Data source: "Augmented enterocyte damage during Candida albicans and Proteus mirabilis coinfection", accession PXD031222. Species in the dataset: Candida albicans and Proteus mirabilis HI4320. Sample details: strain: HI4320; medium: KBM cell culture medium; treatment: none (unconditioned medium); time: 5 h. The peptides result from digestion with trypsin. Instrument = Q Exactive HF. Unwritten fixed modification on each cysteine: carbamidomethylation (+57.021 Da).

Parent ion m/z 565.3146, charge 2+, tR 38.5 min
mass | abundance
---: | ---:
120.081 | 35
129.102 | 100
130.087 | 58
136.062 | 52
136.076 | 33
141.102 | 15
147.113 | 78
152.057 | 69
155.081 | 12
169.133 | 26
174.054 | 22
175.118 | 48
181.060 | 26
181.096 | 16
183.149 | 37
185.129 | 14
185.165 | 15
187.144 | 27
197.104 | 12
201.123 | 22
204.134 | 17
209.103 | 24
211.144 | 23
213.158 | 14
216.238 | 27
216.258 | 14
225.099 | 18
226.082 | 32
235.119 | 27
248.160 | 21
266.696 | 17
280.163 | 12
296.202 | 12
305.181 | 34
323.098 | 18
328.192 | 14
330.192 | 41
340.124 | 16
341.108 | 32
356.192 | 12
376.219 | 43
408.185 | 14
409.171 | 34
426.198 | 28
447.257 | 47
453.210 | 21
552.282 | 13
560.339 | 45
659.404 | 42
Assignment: QNDIVLAAGTK
Confidence: 0.99
Mods: none; Theoretical neutral mass: 1128.6139 Da; Precursor mass error: +0.7 ppm; Explained intensity: 42%; Backbone bonds with an ion: 7 of 10; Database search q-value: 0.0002; Protein match: Molybdopterin molybdenumtransferase (moeA, B4ESX7); Organism: Proteus mirabilis; Precursor neutral mass: 1128.615 Da; Order not fixed by the main ion series: Q1-I4
What each peak is:
129.102,y1-H2O
130.087,y1-NH3
147.113,y1
225.099,b2-H2O
226.082,b2-NH3
248.160,y2
305.181,y3
340.124,b3-H2O
341.108,b3-NH3
376.219,y4
447.257,y5
453.210,b4-H2O
552.282,b5-H2O
560.339,y6
659.404,y7